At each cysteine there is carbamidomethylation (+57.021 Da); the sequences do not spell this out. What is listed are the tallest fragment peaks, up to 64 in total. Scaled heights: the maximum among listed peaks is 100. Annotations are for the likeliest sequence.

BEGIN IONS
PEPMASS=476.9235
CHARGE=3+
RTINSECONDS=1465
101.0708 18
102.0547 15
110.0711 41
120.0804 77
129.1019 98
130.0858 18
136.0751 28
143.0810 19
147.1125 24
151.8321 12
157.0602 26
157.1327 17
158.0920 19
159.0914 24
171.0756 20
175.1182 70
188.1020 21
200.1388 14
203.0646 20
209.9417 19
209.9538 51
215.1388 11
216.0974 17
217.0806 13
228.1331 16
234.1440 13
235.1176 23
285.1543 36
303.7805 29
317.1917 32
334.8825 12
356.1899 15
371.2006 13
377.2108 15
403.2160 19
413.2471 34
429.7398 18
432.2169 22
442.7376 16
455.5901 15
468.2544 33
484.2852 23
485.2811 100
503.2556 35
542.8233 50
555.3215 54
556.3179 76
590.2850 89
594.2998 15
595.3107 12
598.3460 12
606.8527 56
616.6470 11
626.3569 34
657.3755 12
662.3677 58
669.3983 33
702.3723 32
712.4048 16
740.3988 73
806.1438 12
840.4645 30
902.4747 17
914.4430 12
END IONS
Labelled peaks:
y1	175.1182
y3	317.1917
y4	432.2169
y5	503.2556
y6	590.2850
b3	371.2006
b4	484.2852
b5	555.3215
b6	626.3569
b7	740.3988
y1-17	158.0920
a7	712.4048
int(ANV)	285.1543
int(AANV)	356.1899
Candidate peptides:
- RDVLAANVSADAAR | 99%
Modifications: none
Chemical formula: C58H101N21O21
Precursor error: +0.4 ppm
Share of listed intensity explained: 28%
Cleavages seen: 10 of 13
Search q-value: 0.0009
Source protein: Major antigen-like (LOC116302485, A0A6P8ILG1)
Precursor neutral mass: 1427.749 Da

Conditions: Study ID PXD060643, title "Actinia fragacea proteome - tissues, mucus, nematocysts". Species: Actinia fragacea. Sample conditions: extract: SDT buffer protein extract, trypsin digest. Proteins were digested with trypsin. Instrument used: Q Exactive HF.